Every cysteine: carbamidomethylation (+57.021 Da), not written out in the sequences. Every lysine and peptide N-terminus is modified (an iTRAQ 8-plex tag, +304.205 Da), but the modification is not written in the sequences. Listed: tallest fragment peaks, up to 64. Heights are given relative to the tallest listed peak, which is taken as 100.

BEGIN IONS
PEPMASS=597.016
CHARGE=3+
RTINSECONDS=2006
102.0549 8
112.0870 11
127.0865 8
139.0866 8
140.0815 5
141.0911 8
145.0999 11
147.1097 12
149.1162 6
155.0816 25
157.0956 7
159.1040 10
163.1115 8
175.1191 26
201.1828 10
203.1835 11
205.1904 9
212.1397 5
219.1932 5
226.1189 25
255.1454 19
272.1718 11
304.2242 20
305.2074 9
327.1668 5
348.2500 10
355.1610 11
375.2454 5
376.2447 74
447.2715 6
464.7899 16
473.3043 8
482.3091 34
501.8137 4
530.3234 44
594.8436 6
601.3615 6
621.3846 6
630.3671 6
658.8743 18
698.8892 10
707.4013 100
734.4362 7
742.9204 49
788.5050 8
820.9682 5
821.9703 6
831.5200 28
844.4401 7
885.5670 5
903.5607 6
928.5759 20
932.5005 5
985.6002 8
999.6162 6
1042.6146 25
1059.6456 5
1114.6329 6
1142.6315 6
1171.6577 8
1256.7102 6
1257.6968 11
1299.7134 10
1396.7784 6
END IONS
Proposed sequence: APGAEGGPPLRPLPR (secure)
Modified residues: only the fixed ones
Molecular formula: C73[13C]7H133N24[15N]O21
Monoisotopic mass: 1788.0313 Da
Cleavages seen: 10 of 14
Order taken from the database: P8-R11, P12-L13
Identified fragments: 175.1191 -> y1 | 272.1718 -> y2 | 482.3091 -> y4 | 501.8137 -> y9(2+) | 1059.6456 -> y10 | 594.8436 -> y11(2+) | 630.3671 -> y12(2+) | 658.8743 -> y13(2+) | 707.4013 -> y14(2+) | 473.3043 -> b2 | 530.3234 -> b3 | 601.3615 -> b4 | 844.4401 -> b7 | 255.1454 -> y2-17 | 621.3846 -> y5-17 | 831.5200 -> y7-17 | 928.5759 -> y8-17 | 464.7899 -> y8-17(2+) | 985.6002 -> y9-17 | 1042.6146 -> y10-17 | 1171.6577 -> y11-17 | 1299.7134 -> y13-17 | 1396.7784 -> y14-17 | 698.8892 -> y14-17(2+) | 127.0865 -> int PG-28 | 155.0816 -> int PG | 226.1189 -> int PGA | 355.1610 -> int PGAE | 102.0549 -> immonium E | 112.0870 -> immonium R-17

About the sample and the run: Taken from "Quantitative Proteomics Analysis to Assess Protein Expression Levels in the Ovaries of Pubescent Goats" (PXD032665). The analysed material came from Capra hircus. Experimental condition: strain: Anhui white goat; material: ovary; itraq mix: prepubertal and pubertal ovaries. Peptides were produced with trypsin as the protease. The peptides were measured on Q Exactive HF.